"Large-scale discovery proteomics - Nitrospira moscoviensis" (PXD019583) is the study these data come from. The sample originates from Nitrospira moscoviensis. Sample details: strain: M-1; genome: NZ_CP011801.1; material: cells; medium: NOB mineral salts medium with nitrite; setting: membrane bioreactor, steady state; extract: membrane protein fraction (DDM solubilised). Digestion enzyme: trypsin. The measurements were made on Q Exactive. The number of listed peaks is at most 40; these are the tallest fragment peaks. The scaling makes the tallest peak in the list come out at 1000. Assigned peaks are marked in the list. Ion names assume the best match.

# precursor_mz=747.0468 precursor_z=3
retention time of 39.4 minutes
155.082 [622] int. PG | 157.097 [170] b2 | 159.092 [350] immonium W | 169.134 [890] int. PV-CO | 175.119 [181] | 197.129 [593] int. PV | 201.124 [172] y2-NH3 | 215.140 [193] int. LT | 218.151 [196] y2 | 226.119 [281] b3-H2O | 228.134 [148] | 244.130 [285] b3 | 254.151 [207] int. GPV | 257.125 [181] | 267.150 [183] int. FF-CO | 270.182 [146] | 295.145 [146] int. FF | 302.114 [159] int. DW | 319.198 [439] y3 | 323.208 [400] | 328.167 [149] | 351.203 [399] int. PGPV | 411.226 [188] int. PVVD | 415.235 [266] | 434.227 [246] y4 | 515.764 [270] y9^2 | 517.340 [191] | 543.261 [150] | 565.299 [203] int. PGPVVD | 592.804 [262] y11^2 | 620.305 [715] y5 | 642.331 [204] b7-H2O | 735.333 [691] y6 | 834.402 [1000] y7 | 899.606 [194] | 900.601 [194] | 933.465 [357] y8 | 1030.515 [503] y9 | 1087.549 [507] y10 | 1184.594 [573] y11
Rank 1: VGSMLTAFFTPGPVVDWDTAK (secure)
Chemical formula: C104H155N23O30S | Theoretical neutral mass: 2238.1031 Da | Cleavages seen: 12 of 20 | From protein: Glutamate-1-semialdehyde 2,1-aminomutase (hemL, A0A0K2GJ57) | Position in protein: 353-373 | Observed mass: 2238.119 Da | Order taken from the database: V1-G2, M4-T10, A20-K21